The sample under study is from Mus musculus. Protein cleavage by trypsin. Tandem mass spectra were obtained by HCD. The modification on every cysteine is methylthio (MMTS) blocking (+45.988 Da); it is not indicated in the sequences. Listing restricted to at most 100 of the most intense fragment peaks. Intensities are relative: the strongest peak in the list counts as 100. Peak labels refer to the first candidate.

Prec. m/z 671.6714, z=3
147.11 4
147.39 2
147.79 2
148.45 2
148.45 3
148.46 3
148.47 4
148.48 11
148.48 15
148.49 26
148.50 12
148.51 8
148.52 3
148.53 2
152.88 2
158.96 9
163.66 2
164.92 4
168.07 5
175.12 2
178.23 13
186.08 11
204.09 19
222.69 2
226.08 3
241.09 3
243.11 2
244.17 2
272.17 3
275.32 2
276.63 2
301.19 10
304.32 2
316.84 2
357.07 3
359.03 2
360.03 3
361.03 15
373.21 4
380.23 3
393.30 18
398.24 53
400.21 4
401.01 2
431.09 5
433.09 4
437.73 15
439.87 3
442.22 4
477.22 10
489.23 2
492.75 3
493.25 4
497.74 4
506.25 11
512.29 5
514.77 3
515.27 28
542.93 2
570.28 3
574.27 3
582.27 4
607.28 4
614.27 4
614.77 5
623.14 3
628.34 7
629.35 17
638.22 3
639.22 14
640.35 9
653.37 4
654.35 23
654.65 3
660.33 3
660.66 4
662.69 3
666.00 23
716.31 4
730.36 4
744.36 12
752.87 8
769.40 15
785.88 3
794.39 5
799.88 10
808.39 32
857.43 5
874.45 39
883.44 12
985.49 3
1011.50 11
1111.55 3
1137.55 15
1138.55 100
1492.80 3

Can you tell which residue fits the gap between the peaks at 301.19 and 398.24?
Between the peaks lies a gap of 97.05, matching proline (P), for which the residue mass is 97.05.

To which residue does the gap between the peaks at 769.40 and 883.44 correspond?
Difference 114.04, in line with asparagine (N) (residue mass 114.04).

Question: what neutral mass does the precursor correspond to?
Neutral mass = 3 × (m/z − 1.00728) = 2011.992 Da.

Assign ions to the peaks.
- y1, 147.11
- int. GAN, 243.11
- y3, 301.19
- y4-H2O, 380.23
- y4, 398.24
- y8^2+, 437.73
- b8^2+, 442.22
- int. QPNH, 477.22
- y9-NH3^2+, 493.25
- b9-NH3^2+, 497.74
- b9^2+, 506.25
- b5, 512.29
- b10^2+, 570.28
- int. PNHQP, 574.27
- b6, 640.35
- precursor-NH3^3+, 666.00
- b13^2+, 744.36
- b7, 769.40
- b14-NH3^2+, 799.88
- b14^2+, 808.39
- y8-NH3, 857.43
- y8, 874.45
- b8, 883.44
- y9-NH3, 985.49
- b9, 1011.50

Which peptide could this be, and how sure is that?
RLGANQENQQPNHQPPGK
Reliability: high

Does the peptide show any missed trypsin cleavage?
1, after R1.

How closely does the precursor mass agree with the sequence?
The error is -0.6 ppm relative to the theoretical m/z of 671.6718.

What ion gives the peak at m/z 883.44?
Ion: b8. m/z: 883.44. Corresponds to the first 8 residues (RLGANQEN), charge 1+.